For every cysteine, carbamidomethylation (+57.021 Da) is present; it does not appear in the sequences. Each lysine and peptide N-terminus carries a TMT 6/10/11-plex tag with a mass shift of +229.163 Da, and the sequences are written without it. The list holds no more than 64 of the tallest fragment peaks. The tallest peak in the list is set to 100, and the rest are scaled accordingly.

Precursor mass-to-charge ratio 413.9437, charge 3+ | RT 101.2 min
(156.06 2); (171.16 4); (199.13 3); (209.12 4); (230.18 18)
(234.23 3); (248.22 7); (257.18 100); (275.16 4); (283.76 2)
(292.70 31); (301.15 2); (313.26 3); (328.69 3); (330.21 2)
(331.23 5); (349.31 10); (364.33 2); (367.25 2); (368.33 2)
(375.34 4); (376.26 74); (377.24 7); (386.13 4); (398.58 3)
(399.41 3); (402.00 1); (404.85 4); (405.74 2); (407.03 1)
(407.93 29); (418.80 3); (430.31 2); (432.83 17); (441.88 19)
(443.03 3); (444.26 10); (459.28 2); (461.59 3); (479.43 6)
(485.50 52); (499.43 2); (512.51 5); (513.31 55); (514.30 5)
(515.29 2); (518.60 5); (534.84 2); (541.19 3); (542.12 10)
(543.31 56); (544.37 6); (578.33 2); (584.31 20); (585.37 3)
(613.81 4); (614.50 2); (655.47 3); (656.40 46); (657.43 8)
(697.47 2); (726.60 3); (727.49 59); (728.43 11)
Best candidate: TVILAHK (0.50); TVIALHK (0.25)
These differ by one swap of neighbours.
Neutral mass: 1238.809 Da
Peaks accounted for (top candidate):
| m/z | ion |
|---|---|
| 257.18 | y2^2+ |
| 292.70 | y3^2+ |
| 328.69 | b4^2+ |
| 331.23 | b1 |
| 349.31 | y4^2+ |
| 376.26 | y1 |
| 377.24 | y1 isotope |
| 407.93 | p-H2O^3+ |
| 430.31 | b2 |
| 432.83 | b6^2+ |
| 513.31 | y2 |
| 514.30 | y2 isotope |
| 543.31 | b3 |
| 544.37 | b3 isotope |
| 584.31 | y3 |
| 585.37 | y3 isotope |
| 656.40 | b4 |
| 657.43 | b4 isotope |
| 697.47 | y4 |
| 727.49 | b5 |
| 728.43 | b5 isotope |

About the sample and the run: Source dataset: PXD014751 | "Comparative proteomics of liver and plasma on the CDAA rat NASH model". This one is from Rattus norvegicus. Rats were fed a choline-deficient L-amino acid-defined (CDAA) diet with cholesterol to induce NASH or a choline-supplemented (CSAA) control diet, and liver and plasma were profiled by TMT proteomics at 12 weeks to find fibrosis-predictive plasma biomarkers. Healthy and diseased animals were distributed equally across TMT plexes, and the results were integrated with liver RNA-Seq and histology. The sample: strain: Han Wistar (RjHan:WI); time: 12 weeks on diet; diet: CDAA and CSAA animals mixed in one TMT plex. Digest: trypsin. Data were collected with CID fragmentation on Orbitrap Fusion Lumos. The fragment scans are low resolution (about ±0.5 m/z).